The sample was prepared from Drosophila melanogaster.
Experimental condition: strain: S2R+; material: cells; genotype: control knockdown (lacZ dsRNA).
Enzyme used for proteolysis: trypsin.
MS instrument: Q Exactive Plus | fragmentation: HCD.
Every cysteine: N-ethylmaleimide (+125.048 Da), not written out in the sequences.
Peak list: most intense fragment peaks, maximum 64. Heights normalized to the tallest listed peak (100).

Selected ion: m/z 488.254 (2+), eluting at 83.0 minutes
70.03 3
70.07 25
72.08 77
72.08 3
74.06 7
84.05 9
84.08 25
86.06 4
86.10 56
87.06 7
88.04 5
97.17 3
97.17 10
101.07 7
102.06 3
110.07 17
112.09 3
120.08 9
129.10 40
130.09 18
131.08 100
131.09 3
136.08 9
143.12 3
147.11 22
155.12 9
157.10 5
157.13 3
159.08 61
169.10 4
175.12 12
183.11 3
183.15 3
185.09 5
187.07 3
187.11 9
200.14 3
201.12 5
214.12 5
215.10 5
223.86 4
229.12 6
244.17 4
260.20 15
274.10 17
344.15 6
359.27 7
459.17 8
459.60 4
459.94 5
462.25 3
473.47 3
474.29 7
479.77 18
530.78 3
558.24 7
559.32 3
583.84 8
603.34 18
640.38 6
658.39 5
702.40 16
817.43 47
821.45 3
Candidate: SADVEDVIK (secure, 99%)
Modified residues: none
Molecular formula: C41H70N10O17
Calculated mass: 974.4920 Da
Intensity explained: 71%
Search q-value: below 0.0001
Protein match: DNA damage-binding protein 1 (pic, Q9XYZ5)
Position in protein: 1123-1131
Precursor neutral mass: 974.493 Da
Stretches of unproven order: S1-A2
Fragment annotation: {"immonium V": 72.08, "immonium E-H2O": 84.05, "immonium K-NH3": 84.08, "immonium L/I": 86.10, "immonium D": 88.04, "immonium E": 102.06, "y1-H2O": 129.10, "y1-NH3": 130.09, "a2": 131.08, "y1": 147.11, "b2": 159.08, "AD internal": 187.07, "DV-CO internal": 187.11, "VE-CO internal": 201.12, "DV internal": 215.10, "VE internal": 229.12, "y2": 260.20, "b3": 274.10, "DVE internal": 344.15, "y3": 359.27, "DVED internal": 459.17, "y4": 474.29, "y5": 603.34, "y6": 702.40, "y7": 817.43}